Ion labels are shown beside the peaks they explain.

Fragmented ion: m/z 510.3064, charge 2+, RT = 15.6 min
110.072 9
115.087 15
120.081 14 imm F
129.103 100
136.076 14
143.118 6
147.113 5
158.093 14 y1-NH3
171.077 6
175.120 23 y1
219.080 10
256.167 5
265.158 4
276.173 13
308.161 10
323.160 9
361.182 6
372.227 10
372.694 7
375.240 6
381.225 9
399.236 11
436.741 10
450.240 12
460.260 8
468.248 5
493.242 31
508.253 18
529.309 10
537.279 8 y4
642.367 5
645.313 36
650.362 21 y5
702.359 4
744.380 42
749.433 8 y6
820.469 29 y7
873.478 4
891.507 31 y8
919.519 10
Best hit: KAAVLTNFR (confidence 0.99)
Molecular formula: C46H78N14O12; Calculated mass: 1018.5924 Da; Mass error: +5.8 ppm; Explained intensity: 25%; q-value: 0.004; Source protein: Large ribosomal subunit protein uL10 (rplJ, A0A1M6LZF4); Measured neutral mass: 1018.598 Da; Cleavage: one end was not made by the enzyme

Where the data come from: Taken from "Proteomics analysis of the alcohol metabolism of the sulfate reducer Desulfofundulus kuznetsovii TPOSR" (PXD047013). Sample origin: Desulfofundulus sp. TPOSR. Recorded for this sample: strain: TPOSR (DSM 110707); genome: GCF_011393055.1; material: cells; treatment: lactate (20 mM) as electron donor; time: mid-exponential phase. Protease: trypsin. Instrument used: Orbitrap Exploris 480. Fragmentation used: HCD.